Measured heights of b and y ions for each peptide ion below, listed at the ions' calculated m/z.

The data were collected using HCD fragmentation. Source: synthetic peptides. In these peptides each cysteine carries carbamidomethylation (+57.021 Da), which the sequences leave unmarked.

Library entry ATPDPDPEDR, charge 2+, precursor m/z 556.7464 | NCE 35
173.092 = 10 b2+
175.119 = 9 y1+
290.146 = 9 y2+
364.664 = 39 y6++
422.178 = 5 y7++
470.704 = 18 y8++
516.241 = 100 y4+
521.228 = 2 y9++
631.268 = 7 y5+
728.321 = 98 y6+
843.348 = 13 y7+
940.401 = 13 y8+

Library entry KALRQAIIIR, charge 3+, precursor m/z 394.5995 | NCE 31
175.119 = 8 y1+
288.203 = 3 y2+
401.287 = 10 y3+
435.288 = 2 y7++
491.830 = 22 y8++
514.371 = 4 y4+
527.348 = 100 y9++
585.408 = 2 y5+
713.467 = 3 y6+

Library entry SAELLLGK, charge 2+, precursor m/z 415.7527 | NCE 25
147.113 = 2 y1+
159.076 = 58 b2+
204.134 = 21 y2+
288.119 = 16 b3+
317.218 = 19 y3+
336.718 = 1 y6++
372.237 = 4 y7++
401.203 = 6 b4+
430.302 = 21 y4+
514.287 = 3 b5+
543.386 = 35 y5+
672.429 = 100 y6+
743.466 = 12 y7+

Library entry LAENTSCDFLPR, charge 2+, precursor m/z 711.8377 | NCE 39
175.119 = 35 y1+
185.128 = 55 b2+
272.172 = 87 y2+
314.171 = 6 b3+
385.256 = 24 y3+
532.324 = 100 y4+
647.351 = 28 y5+
807.382 = 41 y6+
894.414 = 61 y7+
995.461 = 34 y8+
1109.504 = 32 y9+
1238.547 = 13 y10+
1309.584 = 7 y11+

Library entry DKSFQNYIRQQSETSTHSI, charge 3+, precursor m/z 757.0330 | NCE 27
110.071 = 38 imm(H)
219.134 = 12 y2+
244.129 = 38 b2+
331.161 = 12 b3+
356.193 = 25 y3+
637.310 = 12 y11++
748.368 = 12 b12++
832.405 = 25 y14++
896.435 = 25 y15++
957.453 = 25 b16++
969.969 = 38 y16++
1013.485 = 100 y17++

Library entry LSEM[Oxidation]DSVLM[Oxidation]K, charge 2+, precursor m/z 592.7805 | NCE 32
147.113 = 49 y1+
201.123 = 54 b2+
294.148 = 93 y2+
330.166 = 12 b3+
407.232 = 88 y3+
428.201 = 31 y7++
492.722 = 14 y8++
506.301 = 29 y4+
536.238 = 20 y9++
593.333 = 61 y5+
679.260 = 3 b6+
708.360 = 100 y6+
778.329 = 11 b7+
855.395 = 74 y7+
891.413 = 2 b8+
984.438 = 38 y8+
1071.470 = 67 y9+

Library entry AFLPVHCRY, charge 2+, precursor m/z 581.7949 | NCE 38
182.081 = 7 y1+
219.113 = 53 b2+
318.140 = 25 y4++
332.197 = 2 b3+
338.182 = 10 y2+
367.674 = 5 y5++
416.200 = 19 y6++
472.742 = 3 y7++
498.213 = 17 y3+
635.272 = 47 y4+
734.340 = 22 y5+
831.393 = 100 y6+
944.477 = 9 y7+

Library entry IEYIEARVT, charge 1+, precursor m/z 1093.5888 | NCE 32
243.134 = 46 b2+
375.235 = 7 y3+
406.197 = 70 b3+
446.272 = 93 y4+
519.281 = 13 b4+
575.315 = 5 y5+
648.324 = 13 b5+
688.399 = 7 y6+
719.361 = 8 b6+
851.462 = 80 y7+
875.462 = 100 b7+
974.531 = 44 b8+

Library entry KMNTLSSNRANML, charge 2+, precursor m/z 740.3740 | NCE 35
132.102 = 4 y1+
260.143 = 11 b2+
263.142 = 4 y2+
374.186 = 11 b3+
475.233 = 3 b4+
588.317 = 7 b5+
604.324 = 3 y5+
609.306 = 15 b11++
674.827 = 10 b12++
718.366 = 9 y6+
805.398 = 20 y7+
876.424 = 2 b8+
892.431 = 100 y8+
1005.515 = 45 y9+
1106.562 = 34 y10+
1217.606 = 3 b11+
1220.605 = 62 y11+
1351.646 = 35 y12+

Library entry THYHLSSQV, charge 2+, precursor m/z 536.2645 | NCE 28
118.086 = 18 y1+
239.114 = 61 b2+
246.145 = 20 y2+
326.664 = 9 b5++
333.177 = 11 y3+
370.180 = 44 b6++
402.177 = 16 b3+
413.696 = 30 b7++
420.209 = 4 y4+
477.725 = 100 b8++
485.741 = 12 y8++
533.293 = 7 y5+
539.236 = 45 b4+
652.320 = 63 b5+
670.352 = 5 y6+
739.352 = 37 b6+
826.384 = 26 b7+
833.415 = 34 y7+
954.443 = 26 b8+

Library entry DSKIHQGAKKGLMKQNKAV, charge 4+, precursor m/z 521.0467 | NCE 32
118.086 = 100 y1+
189.123 = 42 y2+
203.066 = 25 b2+
216.134 = 17 y4++
291.156 = 17 b5++
331.161 = 8 b3+
355.185 = 25 b6++
444.245 = 33 b4+
465.591 = 8 b13+++
483.262 = 33 b9++
508.289 = 33 b14+++
546.647 = 42 y15+++
547.309 = 25 b10++
558.832 = 8 y10++
559.320 = 17 y5+
581.304 = 33 b5+
584.342 = 42 y16+++
627.040 = 33 y17+++
631.688 = 83 b17+++
632.362 = 50 b12++
655.367 = 42 b18+++
656.051 = 42 y18+++
686.908 = 33 y13++
687.415 = 33 y6+
697.882 = 17 b13++
750.938 = 17 y14++

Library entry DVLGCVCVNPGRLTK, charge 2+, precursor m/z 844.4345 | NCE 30
147.113 = 11 y1+
215.103 = 66 b2+
248.160 = 16 y2+
328.187 = 25 b3+
361.245 = 9 y3+
385.208 = 21 b4+
545.239 = 17 b5+
572.319 = 4 y10++
574.367 = 8 y5+
644.307 = 11 b6+
652.334 = 23 y11++
664.316 = 8 b12++
671.420 = 91 y6+
680.845 = 70 y12++
737.387 = 94 y13++
785.463 = 72 y7+
786.921 = 28 y14++
804.338 = 10 b7+
884.531 = 35 y8+
903.406 = 4 b8+
1017.449 = 7 b9+
1044.562 = 100 y9+
1143.630 = 44 y10+
1303.661 = 21 y11+
1327.625 = 4 b12+
1360.682 = 65 y12+
1440.709 = 8 b13+
1473.766 = 12 y13+
1541.756 = 4 b14+